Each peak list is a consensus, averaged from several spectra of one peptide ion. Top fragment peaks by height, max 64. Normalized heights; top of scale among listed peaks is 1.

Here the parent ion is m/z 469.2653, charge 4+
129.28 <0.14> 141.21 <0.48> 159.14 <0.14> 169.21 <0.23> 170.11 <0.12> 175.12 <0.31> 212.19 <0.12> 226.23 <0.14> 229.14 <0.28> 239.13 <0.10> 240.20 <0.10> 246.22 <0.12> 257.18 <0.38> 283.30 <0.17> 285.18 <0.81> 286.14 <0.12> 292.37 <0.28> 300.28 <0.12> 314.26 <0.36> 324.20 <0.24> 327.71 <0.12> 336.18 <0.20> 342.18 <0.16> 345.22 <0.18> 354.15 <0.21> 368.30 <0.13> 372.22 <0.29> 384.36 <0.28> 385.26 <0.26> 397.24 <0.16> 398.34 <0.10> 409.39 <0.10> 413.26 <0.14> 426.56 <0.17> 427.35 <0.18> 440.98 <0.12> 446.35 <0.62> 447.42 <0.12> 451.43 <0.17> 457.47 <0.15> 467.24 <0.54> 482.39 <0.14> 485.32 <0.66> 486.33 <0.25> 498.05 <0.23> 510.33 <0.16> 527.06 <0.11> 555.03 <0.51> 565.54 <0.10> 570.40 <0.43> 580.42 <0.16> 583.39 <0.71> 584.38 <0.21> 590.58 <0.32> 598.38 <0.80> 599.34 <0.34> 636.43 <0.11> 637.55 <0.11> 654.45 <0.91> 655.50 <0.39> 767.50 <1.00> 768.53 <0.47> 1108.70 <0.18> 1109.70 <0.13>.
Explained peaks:
y1: 175.12
y2-NH3: 229.14
y2: 246.22
a2: 257.18
b2: 285.18
y5^2: 292.37
y6^2: 327.71
y3: 345.22
b3-H2O: 354.15
b3: 372.22
y14^3: 426.56
b9^2 or y8^2: 440.98
y4: 446.35
y4 M+1: 447.42
b4-H2O: 467.24
b4: 485.32
b4 M+1: 486.33
y10^2 or b11^2: 498.05
y12^2: 555.03
a5: 570.40
b5-H2O: 580.42
y5: 583.39
y5 M+1: 584.38
y13^2: 590.58
b5: 598.38
b5 M+1: 599.34
y6-H2O: 636.43
y6: 654.45
y6 M+1: 655.50
y7: 767.50
y7 M+1: 768.53
y12: 1108.70
y12 M+1: 1109.70
Suggested sequence: HFSLLPAGGGGILAHTVAR
Probability correct: 0.99
Lower-ranked matches: none close
Calculated mass: 1873.0323 Da; Bonds covered: 13 of 18

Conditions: Species: Zea mays. Fragmentation was carried out by HCD. Fragment masses are of low resolution, good to about 0.5 m/z.